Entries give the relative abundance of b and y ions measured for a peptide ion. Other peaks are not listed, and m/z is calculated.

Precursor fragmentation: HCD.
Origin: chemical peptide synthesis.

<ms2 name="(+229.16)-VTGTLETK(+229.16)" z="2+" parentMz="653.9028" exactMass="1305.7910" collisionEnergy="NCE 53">
<masses>329.239 376.276 430.286 477.323 487.308 588.355 606.366 701.440 830.482</masses>
<heights>1.000 0.430 0.280 0.240 0.420 0.370 0.090 0.050 0.040</heights>
<ion>"b1" "y1" "b2" "y2" "b3" "b4" "y3" "b5" "b6"</ion>
</ms2>

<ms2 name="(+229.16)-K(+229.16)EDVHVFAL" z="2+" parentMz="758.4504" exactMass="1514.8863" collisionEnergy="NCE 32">
<masses>465.787 534.316 583.850 586.335 587.428 657.385 685.403 692.903 831.498 930.566 1067.625</masses>
<heights>0.060 1.000 0.600 0.020 0.010 0.360 0.020 0.310 0.100 0.040 0.020</heights>
<ion>"b4++" "b5++" "b6++" "y5" "b1" "b7++" "y6" "b8++" "b3" "b4" "b5"</ion>
</ms2>

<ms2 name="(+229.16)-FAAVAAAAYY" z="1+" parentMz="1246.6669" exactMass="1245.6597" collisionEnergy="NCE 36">
<masses>345.145 377.239 448.276 519.313 618.381 689.418 760.456 831.493 902.530</masses>
<heights>0.010 0.330 0.600 1.000 0.610 0.530 0.350 0.150 0.050</heights>
<ion>"y2" "b1" "b2" "b3" "b4" "b5" "b6" "b7" "b8"</ion>
</ms2>

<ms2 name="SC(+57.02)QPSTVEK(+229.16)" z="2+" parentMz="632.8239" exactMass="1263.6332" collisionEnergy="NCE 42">
<masses>248.070 376.129 376.276 445.263 505.318 604.387 705.434 792.466 889.519</masses>
<heights>0.490 0.080 0.720 0.060 1.000 0.370 0.300 0.330 0.710</heights>
<ion>"b2" "b3" "y1" "y6++" "y2" "y3" "y4" "y5" "y6"</ion>
</ms2>

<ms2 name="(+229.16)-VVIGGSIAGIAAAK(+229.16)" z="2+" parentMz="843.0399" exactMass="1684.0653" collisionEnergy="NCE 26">
<masses>329.239 376.276 428.307 447.313 518.350 541.391 589.387 598.413 629.390 655.434 678.924 702.471 742.466 759.493 830.530 855.550 926.587 943.614 983.609 1087.667 1096.693 1144.689 1167.730 1238.767 1257.773 1356.841</masses>
<heights>0.900 0.540 1.000 0.410 0.380 1.000 0.550 0.280 0.040 0.120 0.030 0.100 0.180 0.480 0.440 0.300 0.280 0.120 0.080 0.120 0.170 0.360 0.080 0.080 0.190 0.150</heights>
<ion>"b1" "y1" "b2" "y2" "y3" "b3" "y4" "b4" "y12++" "b5" "y13++" "y5" "b6" "y6" "y7" "b7" "b8" "y8" "b9" "y10" "b10" "y11" "b11" "b12" "y12" "y13"</ion>
</ms2>

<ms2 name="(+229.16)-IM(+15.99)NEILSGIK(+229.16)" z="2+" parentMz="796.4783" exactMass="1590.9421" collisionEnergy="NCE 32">
<masses>343.254 376.276 430.294 489.360 490.290 546.381 604.333 633.413 733.375 746.497 846.459 859.581 959.543 988.624 1046.575 1102.667 1216.681 1249.702</masses>
<heights>0.640 1.000 0.050 0.210 0.120 0.320 0.060 0.480 0.230 0.450 0.210 0.240 0.190 0.120 0.090 0.180 0.170 0.160</heights>
<ion>"b1" "y1" "y6++" "y2" "b2" "y3" "b3" "y4" "b4" "y5" "b5" "y6" "b6" "y7" "b7" "y8" "b9" "y9"</ion>
</ms2>

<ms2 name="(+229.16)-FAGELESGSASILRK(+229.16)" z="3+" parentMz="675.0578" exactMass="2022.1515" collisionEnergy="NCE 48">
<masses>376.276 377.239 448.276 505.297 532.377 634.340 645.461 747.424 876.466 963.498 1060.668 1107.552 1147.700 1276.742 1389.826</masses>
<heights>0.500 0.425 0.275 0.375 0.025 1.000 0.025 0.275 0.175 0.025 0.025 0.025 0.075 0.050 0.025</heights>
<ion>"y1" "b1" "b2" "b3" "y2" "b4" "y3" "b5" "b6" "b7" "y8" "b9" "y9" "y10" "y11"</ion>
</ms2>

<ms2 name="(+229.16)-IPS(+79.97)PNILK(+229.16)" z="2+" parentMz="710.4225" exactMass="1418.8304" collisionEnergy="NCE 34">
<masses>343.254 376.276 407.273 440.307 489.360 539.299 602.444 607.305 716.487 813.540 1077.591</masses>
<heights>1.000 0.250 0.020 0.020 0.240 0.030 0.070 0.010 0.050 0.370 0.040</heights>
<ion>"b1" "y1" "y5++" "b2" "y2" "y7++" "y3" "b3" "y4" "y5" "y7"</ion>
</ms2>